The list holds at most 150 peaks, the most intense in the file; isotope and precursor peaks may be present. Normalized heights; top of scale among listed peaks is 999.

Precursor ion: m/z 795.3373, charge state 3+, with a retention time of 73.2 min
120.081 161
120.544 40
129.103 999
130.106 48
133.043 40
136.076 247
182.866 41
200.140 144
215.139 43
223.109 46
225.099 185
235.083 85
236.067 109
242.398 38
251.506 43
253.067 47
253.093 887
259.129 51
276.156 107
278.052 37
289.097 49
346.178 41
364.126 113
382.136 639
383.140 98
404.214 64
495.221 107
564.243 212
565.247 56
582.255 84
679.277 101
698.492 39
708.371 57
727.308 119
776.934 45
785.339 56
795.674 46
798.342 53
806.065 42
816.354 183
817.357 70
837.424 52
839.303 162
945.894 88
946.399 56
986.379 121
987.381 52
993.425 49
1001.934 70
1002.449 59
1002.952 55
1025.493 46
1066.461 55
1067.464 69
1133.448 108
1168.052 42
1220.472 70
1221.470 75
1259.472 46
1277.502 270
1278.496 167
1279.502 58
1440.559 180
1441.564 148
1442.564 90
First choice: DHEISYAKYGSFFC(+57.02)DC(+57.02)GAKE
Posterior probability: 99%
Calculated mass: 2382.9885 Da
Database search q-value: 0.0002
Neutral mass: 2382.990 Da
Residues the ladder does not order: D1-H2, Y6-A7, G17-A18, K19-E20
Peak identities:
276.16 y2+
404.21 y4+
564.24 y5+
679.28 y6+
839.30 y7+
986.38 y8+
1133.45 y9+
1220.47 y10+
1277.50 y11+
1440.56 y12+
1001.93 y17++
1066.46 y18++
253.09 b2+
382.14 b3+
495.22 b4+
582.26 b5+
816.35 b7+
259.13 y2-NH3+
993.43 y17-NH3++
235.08 b2-H2O+
364.13 b3-H2O+
727.31 b6-H2O+
798.34 b7-H2O+
225.10 a2+
200.14 AK internal
289.10 C(+57.02)GA internal
120.08 Imm-F
133.04 Imm-C(cam)
136.08 Imm-Y
383.14 b3+ isotope
565.25 y5+ isotope
817.36 b7+ isotope
987.38 y8+ isotope
1221.47 y10+ isotope
1278.50 y11+ isotope
1279.50 y11+ 2nd isotope
1441.56 y12+ isotope
1442.56 y12+ 2nd isotope

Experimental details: Cleaved with Asp-N. The fragmentation method was HCD, and the measurements were made on Orbitrap Exploris 480.